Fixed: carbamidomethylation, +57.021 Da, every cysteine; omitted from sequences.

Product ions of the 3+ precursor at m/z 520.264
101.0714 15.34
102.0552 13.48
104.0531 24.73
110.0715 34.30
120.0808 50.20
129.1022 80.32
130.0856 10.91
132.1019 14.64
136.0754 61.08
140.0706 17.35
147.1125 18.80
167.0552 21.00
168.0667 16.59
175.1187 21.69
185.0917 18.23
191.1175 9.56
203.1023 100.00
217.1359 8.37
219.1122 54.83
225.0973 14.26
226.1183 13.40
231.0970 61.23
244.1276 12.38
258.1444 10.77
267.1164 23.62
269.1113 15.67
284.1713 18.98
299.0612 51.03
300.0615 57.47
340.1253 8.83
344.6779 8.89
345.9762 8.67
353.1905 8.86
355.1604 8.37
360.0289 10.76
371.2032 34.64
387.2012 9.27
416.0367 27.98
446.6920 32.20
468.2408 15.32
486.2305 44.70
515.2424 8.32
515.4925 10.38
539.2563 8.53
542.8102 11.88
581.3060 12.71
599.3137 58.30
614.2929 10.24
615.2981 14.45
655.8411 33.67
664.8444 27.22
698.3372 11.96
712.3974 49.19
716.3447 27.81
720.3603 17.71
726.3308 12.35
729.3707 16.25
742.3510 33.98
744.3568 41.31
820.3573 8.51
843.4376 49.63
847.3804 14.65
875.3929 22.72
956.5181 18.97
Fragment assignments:
147.1125 y1 +K
284.1713 y2 +H
371.2032 y3 +S
486.2305 y4 +D
599.3137 y5 +L
712.3974 y6 +L
843.4376 y7 +M
956.5181 y8 +I
542.8102 y9^2+ +K
664.8444 y11^2+ +ED
729.3707 y12^2+ +E
231.0970 b2 +TE
716.3447 b6
847.3804 b7 +M
129.1022 y1-18
130.0856 y1-17
353.1905 y3-18
581.3060 y5-18
655.8411 y11-18^2+
720.3603 y12-18^2+
698.3372 b6-18
203.1023 a2
225.0973 SH internal
244.1276 DK internal
340.1253 DSH internal
102.0552 E immonium
104.0531 M immonium
110.0715 H immonium
Peptide call: TEEDKIMLLDSHK (99%)
Modified residues: none; Molecular formula: C66H111N17O24S; Calculated monoisotopic mass: 1557.7709 Da; Intensity explained: 52%; Backbone bonds with an ion: 11 of 12; Source protein: Proteasome subunit beta (AXG93_402s1200, A0A176WC47); Taxon: Marchantia polymorpha; Observed mass: 1557.770 Da

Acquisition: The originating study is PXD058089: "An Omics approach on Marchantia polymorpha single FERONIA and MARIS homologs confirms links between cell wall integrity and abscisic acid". Source organism: Marchantia polymorpha. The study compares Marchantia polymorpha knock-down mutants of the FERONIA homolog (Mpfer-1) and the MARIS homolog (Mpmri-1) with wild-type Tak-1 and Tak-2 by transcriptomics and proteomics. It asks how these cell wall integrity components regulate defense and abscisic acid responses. Proteins were proteolysed with trypsin. MS/MS on Q Exactive Plus, fragmentation by HCD.